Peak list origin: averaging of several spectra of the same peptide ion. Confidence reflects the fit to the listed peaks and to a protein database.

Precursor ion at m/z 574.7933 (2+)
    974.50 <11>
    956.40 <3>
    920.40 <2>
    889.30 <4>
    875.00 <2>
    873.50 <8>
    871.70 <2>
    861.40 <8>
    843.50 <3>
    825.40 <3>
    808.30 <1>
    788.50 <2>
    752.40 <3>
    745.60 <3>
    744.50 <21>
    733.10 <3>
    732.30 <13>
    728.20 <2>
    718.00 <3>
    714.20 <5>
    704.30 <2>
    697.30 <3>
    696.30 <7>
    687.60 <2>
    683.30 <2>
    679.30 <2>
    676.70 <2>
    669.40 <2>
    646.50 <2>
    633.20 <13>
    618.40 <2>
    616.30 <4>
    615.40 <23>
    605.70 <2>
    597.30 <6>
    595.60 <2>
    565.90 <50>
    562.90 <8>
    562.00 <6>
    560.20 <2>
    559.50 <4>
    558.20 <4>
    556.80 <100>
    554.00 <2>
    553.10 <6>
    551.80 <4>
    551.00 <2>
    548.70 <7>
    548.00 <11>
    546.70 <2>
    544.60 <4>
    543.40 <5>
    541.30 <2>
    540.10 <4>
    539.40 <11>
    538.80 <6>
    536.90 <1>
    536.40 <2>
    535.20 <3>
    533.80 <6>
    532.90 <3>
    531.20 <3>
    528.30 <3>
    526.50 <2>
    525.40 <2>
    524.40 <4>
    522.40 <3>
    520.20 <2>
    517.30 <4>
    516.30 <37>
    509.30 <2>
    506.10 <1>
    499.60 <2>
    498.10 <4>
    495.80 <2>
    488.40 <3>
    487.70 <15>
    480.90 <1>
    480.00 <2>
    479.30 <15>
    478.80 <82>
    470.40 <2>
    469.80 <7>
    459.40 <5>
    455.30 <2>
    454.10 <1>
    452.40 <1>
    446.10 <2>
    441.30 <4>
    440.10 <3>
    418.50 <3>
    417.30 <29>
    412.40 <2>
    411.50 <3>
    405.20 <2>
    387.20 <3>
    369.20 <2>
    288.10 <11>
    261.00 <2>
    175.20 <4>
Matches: {"SSTEEVVELR": "confident"}
Modified residues: none; Calculated monoisotopic mass: 1147.5721 Da; Matched intensity: 48%; Bonds covered: 7 of 9; Source protein: ATP-dependent RNA helicase mtr4 (mtr4, O14232); Position in protein: 155-164
Explained peaks: 478.80 [y8-H2O++]; 565.90 [precursor-H2O++]; 516.30 [y4]; 417.30 [y3]; 615.40 [y5]; 744.50 [y6]; 487.70 [y8++]; 732.30 [b7]; 633.20 [b6]; 288.10 [y2]; 974.50 [y8 or b9]; 873.50 [y7]; 861.40 [b8]; 517.30 [y4 isotope]; 616.30 [y5 isotope]; 745.60 [y6 isotope]; 387.20 [b4-H2O]; 704.30 [a7]; 405.20 [b4]

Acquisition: Sample source (organism): Schizosaccharomyces pombe. Fragmentation was done with CID. Low-resolution MS/MS; allow 0.5 m/z on fragment masses.